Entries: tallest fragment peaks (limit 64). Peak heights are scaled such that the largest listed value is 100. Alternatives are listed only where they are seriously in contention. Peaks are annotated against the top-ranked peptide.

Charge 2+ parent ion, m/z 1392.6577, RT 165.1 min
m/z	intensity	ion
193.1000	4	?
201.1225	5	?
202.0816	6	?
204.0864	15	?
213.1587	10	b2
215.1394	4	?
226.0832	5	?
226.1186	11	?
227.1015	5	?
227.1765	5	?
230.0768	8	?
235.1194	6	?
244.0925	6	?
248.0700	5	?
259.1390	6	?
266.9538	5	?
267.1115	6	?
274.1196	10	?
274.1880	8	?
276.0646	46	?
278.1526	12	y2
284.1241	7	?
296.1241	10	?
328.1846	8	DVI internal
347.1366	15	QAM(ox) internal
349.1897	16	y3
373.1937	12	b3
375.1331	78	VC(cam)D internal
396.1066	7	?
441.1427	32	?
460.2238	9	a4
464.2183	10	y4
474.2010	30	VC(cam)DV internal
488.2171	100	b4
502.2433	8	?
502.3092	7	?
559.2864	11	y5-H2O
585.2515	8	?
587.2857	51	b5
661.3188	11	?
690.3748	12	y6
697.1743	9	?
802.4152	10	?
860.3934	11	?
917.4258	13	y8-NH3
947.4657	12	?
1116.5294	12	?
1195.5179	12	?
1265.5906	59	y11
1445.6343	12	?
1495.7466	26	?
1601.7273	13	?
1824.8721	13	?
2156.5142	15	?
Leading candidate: IVC(cam)DVIQAM(ox)EDTKPFSEDLLDAMK - probable, 90%
Formula: C119H194N28O42S3
Theoretical neutral mass: 2783.3068 Da
Matched intensity: 53%
Precursor neutral mass: 2783.301 Da
Order taken from the database: I1-V2, I6-K13, P14-D18, M23-K24

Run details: The sample analysed here came from Schistosoma mansoni. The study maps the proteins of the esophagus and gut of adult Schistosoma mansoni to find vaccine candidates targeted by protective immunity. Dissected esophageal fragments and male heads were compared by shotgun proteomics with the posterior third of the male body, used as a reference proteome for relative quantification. Experimental condition: material: male posterior third (back end); time: adult, 45 days after mouse infection; sex: male. enzyme=trypsin.